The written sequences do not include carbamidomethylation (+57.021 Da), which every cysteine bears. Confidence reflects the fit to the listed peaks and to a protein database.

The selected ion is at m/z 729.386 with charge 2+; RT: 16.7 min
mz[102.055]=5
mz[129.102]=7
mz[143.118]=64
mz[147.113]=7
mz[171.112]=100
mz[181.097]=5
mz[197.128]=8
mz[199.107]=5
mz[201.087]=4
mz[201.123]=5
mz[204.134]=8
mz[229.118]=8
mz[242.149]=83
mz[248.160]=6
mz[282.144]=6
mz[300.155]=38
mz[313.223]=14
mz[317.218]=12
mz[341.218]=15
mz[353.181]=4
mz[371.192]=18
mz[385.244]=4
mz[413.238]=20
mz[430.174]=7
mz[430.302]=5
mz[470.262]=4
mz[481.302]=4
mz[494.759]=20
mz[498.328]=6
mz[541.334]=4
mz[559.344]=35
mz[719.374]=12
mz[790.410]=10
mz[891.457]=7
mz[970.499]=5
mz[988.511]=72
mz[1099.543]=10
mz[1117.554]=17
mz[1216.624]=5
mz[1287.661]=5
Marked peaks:
147.113 y1 +K
248.160 y2 +T
559.344 y5 +PTL
719.374 y6 +C
790.410 y7 +A
891.457 y8 +T
988.511 y9 +P
494.759 y9 2+
1117.554 y10 +E
1216.624 y11 +V
1287.661 y12 +A
171.112 b2 +AV
242.149 b3 +A
341.218 b4 +V
470.262 b5 +E
129.102 y1-H2O
541.334 y5-H2O
970.499 y9-H2O
1099.543 y10-H2O
143.118 a2
313.223 a4
181.097 int. PT-H2O
199.107 int. PT
201.123 int. VE-CO
229.118 int. VE
282.144 int. AVE-H2O
300.155 int. AVE
413.238 int. PTLT
430.174 int. PTAC
102.055 E immonium
ID: AVAVEPTACPTLTK 99%
Mods: only the fixed ones; Elemental formula: C63H108N16O21S; Calculated mass: 1456.7596 Da; Bond coverage: 10 of 13; From protein: Tryptophan synthase beta chain (trpB, A3DER4); Protein positions: 291-304; Species: Acetivibrio thermocellus; Observed mass: 1456.757 Da

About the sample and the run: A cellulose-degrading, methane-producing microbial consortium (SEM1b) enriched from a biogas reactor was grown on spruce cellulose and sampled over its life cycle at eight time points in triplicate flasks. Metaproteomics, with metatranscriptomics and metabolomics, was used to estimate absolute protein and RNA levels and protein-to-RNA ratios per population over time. Conditions of this sample: organism: SEM1b microbial consortium (Ruminiclostridium thermocellum, Coprothermobacter proteolyticus, Methanothermobacter thermautotrophicus and others); material: cells from culture; medium: spruce cellulose medium; time: 13 h. The digest was prepared with trypsin. These are HCD spectra acquired on Q Exactive.